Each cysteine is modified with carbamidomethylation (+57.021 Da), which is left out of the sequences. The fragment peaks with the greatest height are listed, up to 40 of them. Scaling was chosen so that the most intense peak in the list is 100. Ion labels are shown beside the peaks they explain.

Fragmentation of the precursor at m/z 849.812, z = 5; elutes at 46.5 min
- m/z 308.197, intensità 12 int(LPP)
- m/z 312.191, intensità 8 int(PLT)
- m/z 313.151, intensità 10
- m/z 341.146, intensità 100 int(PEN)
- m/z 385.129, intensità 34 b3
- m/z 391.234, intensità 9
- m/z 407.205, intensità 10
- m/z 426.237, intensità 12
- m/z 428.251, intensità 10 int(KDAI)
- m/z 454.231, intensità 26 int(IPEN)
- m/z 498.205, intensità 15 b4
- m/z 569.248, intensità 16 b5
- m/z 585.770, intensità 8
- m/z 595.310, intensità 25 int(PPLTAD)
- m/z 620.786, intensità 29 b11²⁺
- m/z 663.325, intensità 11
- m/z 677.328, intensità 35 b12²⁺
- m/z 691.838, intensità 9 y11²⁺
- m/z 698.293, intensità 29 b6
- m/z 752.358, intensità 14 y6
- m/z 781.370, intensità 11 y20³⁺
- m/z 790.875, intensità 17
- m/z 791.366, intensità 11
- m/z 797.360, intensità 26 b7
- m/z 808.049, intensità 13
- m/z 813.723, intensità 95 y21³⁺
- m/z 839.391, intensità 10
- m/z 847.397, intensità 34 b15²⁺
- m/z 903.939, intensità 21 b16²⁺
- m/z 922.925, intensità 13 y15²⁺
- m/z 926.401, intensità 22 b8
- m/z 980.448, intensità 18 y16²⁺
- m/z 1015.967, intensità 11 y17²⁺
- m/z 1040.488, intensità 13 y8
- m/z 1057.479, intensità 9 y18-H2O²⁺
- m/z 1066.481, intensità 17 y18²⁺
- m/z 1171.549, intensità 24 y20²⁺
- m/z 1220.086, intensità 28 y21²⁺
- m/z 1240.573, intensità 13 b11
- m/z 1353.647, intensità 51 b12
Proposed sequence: SHCIAEVEKDAIPENLPPLTADFAEDKDVCKNYQEAK (99%)
Mods: only the fixed ones | Formula: C183H286N48O64S2 | Calculated mass: 4244.0042 Da | Share of listed intensity explained: 88% | Backbone bonds with an ion: 18 of 36 | Source protein: Albumin (ALB, P02769) | Position in protein: 310-346 | Protein's organism: Bos taurus | Observed mass: 4244.024 Da | Order not fixed by the main ion series: S1-C3, K9-A11, P13-N15, P18-L19, F23-D26, K27-V29, C30-K31, N32-K37

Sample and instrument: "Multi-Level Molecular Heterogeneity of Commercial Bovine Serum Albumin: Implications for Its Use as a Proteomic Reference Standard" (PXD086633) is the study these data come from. Organism(s): Bos taurus. Experimental condition: material: commercial serum albumin preparation; commercial source: Merck-Sigma; extract: reduced, carbamidomethylated, trypsin digest. Proteolysis was carried out with trypsin. Note that the data were acquired on Q Exactive with HCD fragmentation.